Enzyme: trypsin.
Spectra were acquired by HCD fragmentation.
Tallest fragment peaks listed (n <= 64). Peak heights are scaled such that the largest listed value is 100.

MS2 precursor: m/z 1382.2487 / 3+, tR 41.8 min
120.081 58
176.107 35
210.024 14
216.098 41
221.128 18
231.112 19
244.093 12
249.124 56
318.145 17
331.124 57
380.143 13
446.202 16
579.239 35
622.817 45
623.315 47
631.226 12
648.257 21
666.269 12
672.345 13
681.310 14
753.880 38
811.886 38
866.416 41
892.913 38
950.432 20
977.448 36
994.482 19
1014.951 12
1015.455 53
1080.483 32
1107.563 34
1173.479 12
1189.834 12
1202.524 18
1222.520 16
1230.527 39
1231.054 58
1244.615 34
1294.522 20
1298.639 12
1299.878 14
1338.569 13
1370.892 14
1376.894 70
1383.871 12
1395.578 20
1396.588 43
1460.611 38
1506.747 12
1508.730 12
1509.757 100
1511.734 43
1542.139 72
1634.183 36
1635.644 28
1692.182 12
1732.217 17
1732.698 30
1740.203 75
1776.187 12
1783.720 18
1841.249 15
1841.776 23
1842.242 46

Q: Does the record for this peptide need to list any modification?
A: Modifications to report: none.

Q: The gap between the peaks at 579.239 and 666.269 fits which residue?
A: A difference of 87.030 is observed; it matches serine (S), residue mass 87.032.

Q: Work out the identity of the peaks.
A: y5 681.310; y7 866.416; y8 994.482; y9 1107.563; y10 1244.615; y10^2+ 622.817; y11^2+ 672.345; y12 1506.747; y12^2+ 753.880; y14^2+ 892.913; y15^2+ 950.432; y16^2+ 1014.951; y17^2+ 1080.483; y20^2+ 1230.527; y22^2+ 1338.569; y23^2+ 1395.578; y27^2+ 1634.183; y29^2+ 1740.203; y30^2+ 1783.720; y31^2+ 1841.249; b2 249.124; b5 579.239; b6 666.269; b30^2+ 1732.698; y8-NH3 977.448; b2-H2O 231.112; b3-H2O 318.145; b4-H2O 446.202; b6-H2O 648.257; a2 221.128; QD internal 244.093; SQD internal 331.124; immonium F 120.081; y10^2+ 13C 623.315

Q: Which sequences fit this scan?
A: FTSQDSPDGQYENSEGGWMEDYDYVHLQGKEEFEK
ID confidence: very high, 99%
Other candidates: -

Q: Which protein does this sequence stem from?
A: Breast cancer anti-estrogen resistance protein 1 (BCAR1, P56945), residues 643 to 677.

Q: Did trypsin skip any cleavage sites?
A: 1 missed, following K30.